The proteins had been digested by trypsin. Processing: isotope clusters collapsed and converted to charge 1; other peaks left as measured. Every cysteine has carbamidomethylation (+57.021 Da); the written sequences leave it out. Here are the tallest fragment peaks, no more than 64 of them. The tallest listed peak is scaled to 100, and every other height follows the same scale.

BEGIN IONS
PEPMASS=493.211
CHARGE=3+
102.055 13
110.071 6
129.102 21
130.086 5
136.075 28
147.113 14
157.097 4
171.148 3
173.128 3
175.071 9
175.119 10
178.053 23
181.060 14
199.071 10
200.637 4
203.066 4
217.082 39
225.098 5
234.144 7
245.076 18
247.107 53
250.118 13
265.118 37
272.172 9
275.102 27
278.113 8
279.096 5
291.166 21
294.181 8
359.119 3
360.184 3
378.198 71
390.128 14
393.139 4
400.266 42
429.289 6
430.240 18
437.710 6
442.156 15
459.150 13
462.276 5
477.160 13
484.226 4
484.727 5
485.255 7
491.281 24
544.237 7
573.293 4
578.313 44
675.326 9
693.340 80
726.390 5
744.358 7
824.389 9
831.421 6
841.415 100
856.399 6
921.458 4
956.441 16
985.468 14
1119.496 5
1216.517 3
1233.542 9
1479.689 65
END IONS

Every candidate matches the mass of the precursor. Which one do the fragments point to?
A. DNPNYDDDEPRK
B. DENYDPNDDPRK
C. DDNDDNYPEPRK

Answer: B (DENYDPNDDPRK). b and y ions matched: 3 for A, 10 for B and 3 for C.

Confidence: high, 99%
Peak labels:
| m/z | ion |
|---|---|
| 102.055 | imm E |
| 129.102 | y1-H2O |
| 130.086 | y1-NH3 |
| 136.075 | imm Y |
| 147.113 | y1 |
| 200.637 | y3²⁺ |
| 217.082 | a2 |
| 245.076 | b2 |
| 359.119 | b3 |
| 393.139 | int. NYD |
| 400.266 | y3 |
| 442.156 | int. DPND |
| 744.358 | y6 |
| 824.389 | y7-NH3 |
| 841.415 | y7 |
| 956.441 | y8 |
| 1119.496 | y9 |
| 1216.517 | y10-NH3 |
| 1233.542 | y10 |